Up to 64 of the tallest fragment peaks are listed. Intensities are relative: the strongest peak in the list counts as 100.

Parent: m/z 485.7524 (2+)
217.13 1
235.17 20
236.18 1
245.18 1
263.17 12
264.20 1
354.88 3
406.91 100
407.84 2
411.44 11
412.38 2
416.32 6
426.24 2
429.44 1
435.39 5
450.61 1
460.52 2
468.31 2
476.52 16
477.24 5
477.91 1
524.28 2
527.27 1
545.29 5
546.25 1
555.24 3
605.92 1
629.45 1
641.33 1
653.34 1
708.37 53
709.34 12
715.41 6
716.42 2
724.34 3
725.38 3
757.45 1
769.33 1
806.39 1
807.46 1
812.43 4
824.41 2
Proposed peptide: YVYEGALR [99%]
Modified residues: none | Theoretical neutral mass: 969.4920 Da | Precursor mass error: -1.8 ppm
Fragment annotation:
217.13 1 unassigned
235.17 20 a2
236.18 1 unassigned
245.18 1 unassigned
263.17 12 b2
264.20 1 unassigned
354.88 3 y6++
406.91 100 unassigned
407.84 2 unassigned
411.44 11 unassigned
412.38 2 unassigned
416.32 6 y4
426.24 2 b3
429.44 1 unassigned
435.39 5 unassigned
450.61 1 unassigned
460.52 2 unassigned
468.31 2 unassigned
476.52 16 parent-H2O++
477.24 5 unassigned
477.91 1 unassigned
524.28 2 unassigned
527.27 1 unassigned
545.29 5 y5
546.25 1 y5 M+1
555.24 3 b4
605.92 1 unassigned
629.45 1 unassigned
641.33 1 unassigned
653.34 1 unassigned
708.37 53 y6
709.34 12 y6 M+1
715.41 6 unassigned
716.42 2 unassigned
724.34 3 unassigned
725.38 3 unassigned
757.45 1 unassigned
769.33 1 unassigned
806.39 1 unassigned
807.46 1 unassigned
812.43 4 unassigned
824.41 2 unassigned

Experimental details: The sample was obtained from Magallana gigas. Peptides were produced with trypsin as the protease. Fragment masses are of low resolution, good to about 0.5 m/z.